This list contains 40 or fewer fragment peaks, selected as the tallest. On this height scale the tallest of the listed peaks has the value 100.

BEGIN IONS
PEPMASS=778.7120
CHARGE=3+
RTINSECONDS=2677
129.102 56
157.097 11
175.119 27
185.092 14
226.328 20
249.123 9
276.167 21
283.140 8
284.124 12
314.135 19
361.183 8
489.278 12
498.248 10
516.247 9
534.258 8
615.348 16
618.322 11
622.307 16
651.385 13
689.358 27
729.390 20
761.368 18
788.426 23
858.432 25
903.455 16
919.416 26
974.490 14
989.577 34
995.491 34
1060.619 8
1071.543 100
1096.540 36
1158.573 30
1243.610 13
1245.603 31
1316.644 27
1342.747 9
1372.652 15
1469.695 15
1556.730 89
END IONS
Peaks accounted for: y(1) = 175.119, a(2) = 249.123, int PAD = 284.124, y(3) = 361.183, y(4) = 489.278, b(4)-H2O = 516.247, b(4) = 534.258, y(5) = 618.322, y(6) = 689.358, y(7) = 788.426, y(8) = 903.455, b(8) = 919.416, y(9) = 974.490, y(10) = 1071.543, y(11) = 1158.573, y(12) = 1245.603, y(13) = 1316.644
First choice: EFKEAGEQVASSPADVAEKADR, almost certain
Calculated monoisotopic mass: 2333.1135 Da | Error: +0.3 ppm | Share of listed intensity explained: 43% | Cleavages seen: 14 of 21 | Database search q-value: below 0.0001 | From protein: 3-hydroxyisobutyrate dehydrogenase, mitochondrial (Hibadh, P29266) | Location: 76-97 | Organism: Rattus norvegicus
Further peaks fit a co-eluting peptide: SPEFTHENPLETR/2 at m/z 778.87, with b(2) = 185.092, y(2) = 276.167, b(3) = 314.135, y(5) = 615.348, y(6) = 729.390, y(7) = 858.432, y(8) = 995.491, y(9) = 1096.540, y(10) = 1243.610, y(11) = 1372.652, y(12) = 1469.695

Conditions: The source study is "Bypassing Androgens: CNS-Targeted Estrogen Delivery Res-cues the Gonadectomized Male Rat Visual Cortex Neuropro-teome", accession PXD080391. Source organism: Rattus norvegicus. Recorded for this sample: strain: Brown Norway; material: visual cortex; treatment: orchiectomy. Proteins were digested with trypsin. Instrument of acquisition: Orbitrap Exploris 480.